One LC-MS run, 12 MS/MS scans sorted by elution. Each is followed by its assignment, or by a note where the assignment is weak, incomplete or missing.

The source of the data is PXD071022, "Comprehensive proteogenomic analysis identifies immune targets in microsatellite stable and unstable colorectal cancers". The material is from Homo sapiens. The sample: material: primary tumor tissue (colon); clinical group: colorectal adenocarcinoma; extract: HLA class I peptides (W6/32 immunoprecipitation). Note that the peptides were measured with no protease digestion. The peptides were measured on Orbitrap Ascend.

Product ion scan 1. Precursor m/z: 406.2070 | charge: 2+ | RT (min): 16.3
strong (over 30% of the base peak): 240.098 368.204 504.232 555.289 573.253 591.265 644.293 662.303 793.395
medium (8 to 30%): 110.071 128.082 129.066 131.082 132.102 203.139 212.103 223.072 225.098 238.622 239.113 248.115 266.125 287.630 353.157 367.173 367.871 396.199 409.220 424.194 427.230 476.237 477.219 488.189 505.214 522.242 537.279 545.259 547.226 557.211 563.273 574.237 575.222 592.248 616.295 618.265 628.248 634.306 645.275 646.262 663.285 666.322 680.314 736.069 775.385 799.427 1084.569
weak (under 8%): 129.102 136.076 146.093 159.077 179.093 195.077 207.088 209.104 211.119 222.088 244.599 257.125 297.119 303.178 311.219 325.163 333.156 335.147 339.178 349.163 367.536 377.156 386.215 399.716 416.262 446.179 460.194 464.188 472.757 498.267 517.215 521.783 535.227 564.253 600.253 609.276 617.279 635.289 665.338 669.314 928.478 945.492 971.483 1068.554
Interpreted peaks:
132.102: y1 +L
203.139: y2 +A
427.230: y4 +HS
498.267: y5 +A
555.289: y6 +G
257.125: b2 +QQ
522.242: b5 +GAH
609.276: b6 +S
680.314: b7 +A
409.220: y4-H2O
537.279: y6-H2O
665.338: y7-H2O
666.322: y7-NH3
239.113: b2-H2O
240.098: b2-NH3
297.119: b3-NH3
367.173: b4-H2O
504.232: b5-H2O
505.214: b5-NH3
591.265: b6-H2O
592.248: b6-NH3
662.303: b7-H2O
663.285: b7-NH3
266.125: int. GAH
353.157: int. GAHS
110.071: imm. H
What it could be: {"QQGAHSAL": "99%"}
Elemental formula: C33H54N12O12
Calculated monoisotopic mass: 810.3984 Da
Cleavages seen: 6 of 7
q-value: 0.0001

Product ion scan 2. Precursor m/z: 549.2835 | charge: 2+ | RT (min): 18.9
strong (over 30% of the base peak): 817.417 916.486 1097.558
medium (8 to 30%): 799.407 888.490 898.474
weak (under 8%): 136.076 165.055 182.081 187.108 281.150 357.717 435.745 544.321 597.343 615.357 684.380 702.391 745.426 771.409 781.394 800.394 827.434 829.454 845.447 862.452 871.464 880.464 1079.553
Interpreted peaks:
182.081: y1 +Y
281.150: y2 +V
544.321: b5
615.357: b6 +A
702.391: b7 +S
817.417: b8 +D
916.486: b9 +V
597.343: b6-H2O
684.380: b7-H2O
799.407: b8-H2O
800.394: b8-NH3
898.474: b9-H2O
888.490: a9
1097.558: precursor
136.076: imm. Y
What it could be: {"RKASTASDVY": "99%"}
Elemental formula: C46H76N14O17
Calculated monoisotopic mass: 1096.5513 Da
Cleavages seen: 5 of 9
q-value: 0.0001

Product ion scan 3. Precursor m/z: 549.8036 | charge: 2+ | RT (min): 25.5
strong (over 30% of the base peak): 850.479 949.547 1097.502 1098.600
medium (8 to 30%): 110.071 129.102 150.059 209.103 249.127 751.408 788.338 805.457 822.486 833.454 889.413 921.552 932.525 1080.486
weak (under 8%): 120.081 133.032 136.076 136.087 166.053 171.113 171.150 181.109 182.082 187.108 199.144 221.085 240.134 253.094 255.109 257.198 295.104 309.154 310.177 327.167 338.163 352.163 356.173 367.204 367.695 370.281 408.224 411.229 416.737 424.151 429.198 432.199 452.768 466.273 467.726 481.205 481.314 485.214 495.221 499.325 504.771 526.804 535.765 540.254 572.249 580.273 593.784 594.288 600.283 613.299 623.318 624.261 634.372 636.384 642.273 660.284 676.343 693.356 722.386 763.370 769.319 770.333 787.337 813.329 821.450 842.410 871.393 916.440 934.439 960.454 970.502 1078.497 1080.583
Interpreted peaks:
150.059: y1 +M
249.127: y2 +V
600.283: y5 +HDV
842.410: y7 +IE
970.502: y8 +K
257.198: b2 +KK
370.281: b3 +I
499.325: b4 +E
636.384: b5 +H
751.408: b6 +D
850.479: b7 +V
949.547: b8 +V
481.314: b4-H2O
367.204: b6-H2O++
367.695: b6-NH3++
833.454: b7-NH3
416.737: b7-H2O++
932.525: b8-NH3
466.273: b8-H2O++
822.486: a7
921.552: a8
1098.600: precursor
171.150: int. VV-CO
199.144: int. VV
253.094: int. HD
352.163: int. HDV
481.205: int. EHDV
495.221: int. IEHD
110.071: imm. H
What it could be: {"KKIEHDVVM": "99%"}
Elemental formula: C48H83N13O14S
Calculated monoisotopic mass: 1097.5903 Da
Cleavages seen: 8 of 8
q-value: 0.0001
Probably co-isolated: HAFESSQKY/2 at m/z 548.76, with y1 182.082, b2 209.103, y2 310.177, b3 356.173, b4 485.214, b5 572.249, b7 787.337

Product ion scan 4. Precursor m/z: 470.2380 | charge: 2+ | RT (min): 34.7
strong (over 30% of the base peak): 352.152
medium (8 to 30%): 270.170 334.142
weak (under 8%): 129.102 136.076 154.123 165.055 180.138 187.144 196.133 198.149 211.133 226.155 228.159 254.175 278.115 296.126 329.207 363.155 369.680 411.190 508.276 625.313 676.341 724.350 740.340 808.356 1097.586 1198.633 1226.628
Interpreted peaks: none
What it could be: none found

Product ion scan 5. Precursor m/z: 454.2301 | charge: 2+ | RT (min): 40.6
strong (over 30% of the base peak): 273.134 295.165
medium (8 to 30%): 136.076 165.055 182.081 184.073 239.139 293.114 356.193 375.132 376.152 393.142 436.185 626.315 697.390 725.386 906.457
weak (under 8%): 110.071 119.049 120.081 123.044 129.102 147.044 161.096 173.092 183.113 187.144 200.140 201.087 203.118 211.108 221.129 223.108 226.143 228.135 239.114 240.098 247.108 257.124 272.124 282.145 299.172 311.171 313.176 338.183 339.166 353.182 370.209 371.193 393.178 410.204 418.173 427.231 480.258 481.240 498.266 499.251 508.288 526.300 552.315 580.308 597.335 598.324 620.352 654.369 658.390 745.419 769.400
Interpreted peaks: none
What it could be: unassigned

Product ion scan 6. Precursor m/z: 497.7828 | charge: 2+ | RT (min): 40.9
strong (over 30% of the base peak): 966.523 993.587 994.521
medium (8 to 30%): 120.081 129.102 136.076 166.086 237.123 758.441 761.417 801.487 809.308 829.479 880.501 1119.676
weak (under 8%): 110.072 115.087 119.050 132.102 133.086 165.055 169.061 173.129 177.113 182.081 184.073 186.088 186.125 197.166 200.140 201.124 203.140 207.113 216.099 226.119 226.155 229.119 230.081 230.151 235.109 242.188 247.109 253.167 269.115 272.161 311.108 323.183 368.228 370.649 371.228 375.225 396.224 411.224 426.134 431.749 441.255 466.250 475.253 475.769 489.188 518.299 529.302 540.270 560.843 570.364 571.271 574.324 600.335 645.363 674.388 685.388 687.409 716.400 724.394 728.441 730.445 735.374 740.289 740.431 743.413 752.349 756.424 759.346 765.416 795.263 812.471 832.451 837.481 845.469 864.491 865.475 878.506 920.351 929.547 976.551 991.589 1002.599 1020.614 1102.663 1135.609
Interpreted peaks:
166.086: y1 +F
237.123: y2 +A
765.416: y7
230.151: b2 +TK
574.324: b5 +KTD
687.409: b6 +I
758.441: b7 +A
829.479: b8 +A
740.431: b7-H2O
730.445: a7
801.487: a8
120.081: imm. F
What it could be: {"TKKTDIAAF": "75%", "something unlisted": "25%"}

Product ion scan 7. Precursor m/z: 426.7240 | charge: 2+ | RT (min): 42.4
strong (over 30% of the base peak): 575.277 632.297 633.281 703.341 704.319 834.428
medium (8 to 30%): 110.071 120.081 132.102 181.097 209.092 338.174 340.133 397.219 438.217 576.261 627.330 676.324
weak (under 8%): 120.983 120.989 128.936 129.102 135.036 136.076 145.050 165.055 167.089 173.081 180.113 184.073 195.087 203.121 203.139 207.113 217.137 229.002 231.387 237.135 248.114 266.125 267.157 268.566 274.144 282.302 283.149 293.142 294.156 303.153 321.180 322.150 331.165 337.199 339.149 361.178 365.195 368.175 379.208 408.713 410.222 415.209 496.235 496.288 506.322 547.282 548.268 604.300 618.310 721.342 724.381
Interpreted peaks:
132.102: y1 +L
203.139: y2 +A
397.219: y4 +HG
496.288: y5 +V
627.330: y6 +M
724.381: y7 +P
721.342: b7
361.178: b7++
379.208: y4-H2O
209.092: b2-NH3
339.149: b3-H2O
340.133: b3-NH3
438.217: b4-H2O
575.277: b5-H2O
576.261: b5-NH3
632.297: b6-H2O
633.281: b6-NH3
703.341: b7-H2O
704.319: b7-NH3
195.087: int. HG
237.135: int. VH
266.125: int. HGA
294.156: int. VHG
365.195: int. VHGA
368.175: int. MVH
110.071: imm. H
What it could be: {"QPMVHGAL": "98%"}
Elemental formula: C37H61N11O10S
Calculated monoisotopic mass: 851.4324 Da
Cleavages seen: 6 of 7
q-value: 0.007

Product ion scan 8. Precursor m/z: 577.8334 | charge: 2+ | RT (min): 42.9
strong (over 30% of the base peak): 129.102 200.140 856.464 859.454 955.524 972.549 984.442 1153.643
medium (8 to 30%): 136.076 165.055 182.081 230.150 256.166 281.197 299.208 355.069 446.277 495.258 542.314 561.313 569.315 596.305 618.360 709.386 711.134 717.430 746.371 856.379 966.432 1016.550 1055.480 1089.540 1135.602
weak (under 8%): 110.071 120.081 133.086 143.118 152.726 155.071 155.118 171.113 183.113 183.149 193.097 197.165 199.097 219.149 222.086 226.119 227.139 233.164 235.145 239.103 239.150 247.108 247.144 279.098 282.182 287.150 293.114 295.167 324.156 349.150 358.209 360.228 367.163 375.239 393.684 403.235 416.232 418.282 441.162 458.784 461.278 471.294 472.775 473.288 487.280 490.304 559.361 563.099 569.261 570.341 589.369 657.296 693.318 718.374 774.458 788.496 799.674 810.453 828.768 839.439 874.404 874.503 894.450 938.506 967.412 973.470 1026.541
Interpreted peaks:
182.081: y1 +Y
239.103: y2 +G
367.163: y3 +Q
495.258: y4 +K
596.305: y5 +T
709.386: y6 +I
856.464: y7 +F
955.524: y8 +V
542.314: y9++ +K
200.140: b2 +AK
299.208: b3 +V
446.277: b4 +F
559.361: b5 +I
788.496: b7 +TK
458.784: b8++ +Q
349.150: y3-H2O
839.439: y7-NH3
938.506: y8-NH3
183.113: b2-NH3
281.197: b3-H2O
282.182: b3-NH3
418.282: a4
569.315: precursor-NH3++
358.209: int. TKQ
360.228: int. VFI
375.239: int. KVF
461.278: int. VFIT
471.294: int. ITKQ
490.304: int. FITK
120.081: imm. F
136.076: imm. Y
What it could be: {"AKVFITKQGY": "99%"}
Elemental formula: C55H87N13O14
Calculated monoisotopic mass: 1153.6495 Da
Cleavages seen: 9 of 9
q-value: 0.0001

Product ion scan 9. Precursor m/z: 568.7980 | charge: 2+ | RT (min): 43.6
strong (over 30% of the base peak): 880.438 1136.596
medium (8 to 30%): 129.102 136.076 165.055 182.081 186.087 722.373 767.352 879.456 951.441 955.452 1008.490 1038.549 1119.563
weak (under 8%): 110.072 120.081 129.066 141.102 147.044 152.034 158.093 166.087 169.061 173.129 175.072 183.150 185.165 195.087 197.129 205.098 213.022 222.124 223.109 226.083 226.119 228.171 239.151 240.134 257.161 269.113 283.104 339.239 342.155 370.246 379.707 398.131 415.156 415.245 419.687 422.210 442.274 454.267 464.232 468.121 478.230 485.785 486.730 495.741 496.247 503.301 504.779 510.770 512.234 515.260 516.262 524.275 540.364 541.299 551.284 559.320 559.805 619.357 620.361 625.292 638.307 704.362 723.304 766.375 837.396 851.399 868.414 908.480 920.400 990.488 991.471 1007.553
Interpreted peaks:
166.087: y1 +F
638.307: y5
767.352: y6 +E
880.438: y7 +I
1008.490: y8 +Q
257.161: b2 +KQ
370.246: b3 +I
990.488: y8-H2O
991.471: y8-NH3
495.741: y8-H2O++
239.151: b2-H2O
240.134: b2-NH3
1136.596: precursor
120.081: imm. F
What it could be: {"KQIENARMF": "99%"}
Elemental formula: C49H81N15O14S
Calculated monoisotopic mass: 1135.5808 Da
Cleavages seen: 5 of 8
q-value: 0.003
Probably co-isolated: GQNDPLKDSY/2 at m/z 568.77, with y1 182.081, b2 186.087, y2 269.113, b4 415.156, y4 512.234, b6 625.292, y6 722.373, y7 837.396, b8 868.414, y8 951.441, b9 955.452

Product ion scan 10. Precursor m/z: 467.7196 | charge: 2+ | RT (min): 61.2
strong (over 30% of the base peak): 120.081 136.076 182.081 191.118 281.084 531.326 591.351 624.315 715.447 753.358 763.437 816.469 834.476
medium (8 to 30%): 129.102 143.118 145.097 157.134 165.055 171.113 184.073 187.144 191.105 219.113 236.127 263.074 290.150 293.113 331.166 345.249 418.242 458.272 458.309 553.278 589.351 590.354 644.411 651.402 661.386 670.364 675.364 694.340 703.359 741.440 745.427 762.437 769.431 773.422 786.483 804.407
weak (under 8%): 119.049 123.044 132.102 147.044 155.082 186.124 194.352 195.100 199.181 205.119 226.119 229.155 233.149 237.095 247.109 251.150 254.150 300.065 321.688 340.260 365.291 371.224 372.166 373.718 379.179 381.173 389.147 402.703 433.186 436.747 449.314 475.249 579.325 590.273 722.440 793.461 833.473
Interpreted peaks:
182.081: y1 +Y
186.124: b2 +KG
553.278: b5 +YGF
624.315: b6 +A
753.358: b7 +E
293.113: y2-H2O
120.081: imm. F
136.076: imm. Y
What it could be: {"KGYGFAEY": "60%", "something unlisted": "40%"}

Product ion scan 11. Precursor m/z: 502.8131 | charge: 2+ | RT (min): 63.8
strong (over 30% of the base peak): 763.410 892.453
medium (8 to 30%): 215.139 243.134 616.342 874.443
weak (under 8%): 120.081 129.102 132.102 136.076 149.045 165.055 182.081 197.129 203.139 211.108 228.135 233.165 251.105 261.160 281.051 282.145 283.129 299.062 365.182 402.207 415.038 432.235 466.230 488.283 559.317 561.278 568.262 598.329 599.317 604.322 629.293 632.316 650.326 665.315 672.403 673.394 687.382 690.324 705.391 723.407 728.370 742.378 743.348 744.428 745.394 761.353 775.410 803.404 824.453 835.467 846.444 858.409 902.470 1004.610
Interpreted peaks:
251.105: y2 +TM
What it could be: {"KKIGLLTTM": "60%", "something unlisted": "40%"}

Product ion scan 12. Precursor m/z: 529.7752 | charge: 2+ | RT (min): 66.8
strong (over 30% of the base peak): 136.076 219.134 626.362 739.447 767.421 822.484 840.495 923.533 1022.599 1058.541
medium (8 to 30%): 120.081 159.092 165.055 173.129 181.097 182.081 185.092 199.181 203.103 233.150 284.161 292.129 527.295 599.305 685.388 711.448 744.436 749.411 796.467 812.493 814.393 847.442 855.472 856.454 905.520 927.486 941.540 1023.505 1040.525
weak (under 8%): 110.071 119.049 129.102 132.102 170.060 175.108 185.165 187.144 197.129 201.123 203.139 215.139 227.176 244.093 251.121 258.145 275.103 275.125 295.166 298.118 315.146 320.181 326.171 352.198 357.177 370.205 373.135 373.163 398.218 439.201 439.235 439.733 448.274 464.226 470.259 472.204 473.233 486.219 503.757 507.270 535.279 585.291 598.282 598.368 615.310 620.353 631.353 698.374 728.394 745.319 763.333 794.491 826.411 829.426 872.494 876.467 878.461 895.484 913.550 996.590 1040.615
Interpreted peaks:
132.102: y1 +L
233.150: y2 +T
370.205: y3 +H
507.270: y4 +H
620.353: y5 +L
767.421: y6 +F
895.484: y7 +Q
292.129: b2 +YQ
439.201: b3 +F
826.411: b6 +LHH
464.226: b7++ +T
215.139: y2-H2O
352.198: y3-H2O
749.411: y6-H2O
878.461: y7-NH3
439.235: y7-H2O++
439.733: y7-NH3++
275.103: b2-NH3
1058.541: precursor
110.071: imm. H
120.081: imm. F
136.076: imm. Y
What it could be: {"YQFLHHTL": "99%"}
Elemental formula: C51H71N13O12
Calculated monoisotopic mass: 1057.5345 Da
Cleavages seen: 7 of 7
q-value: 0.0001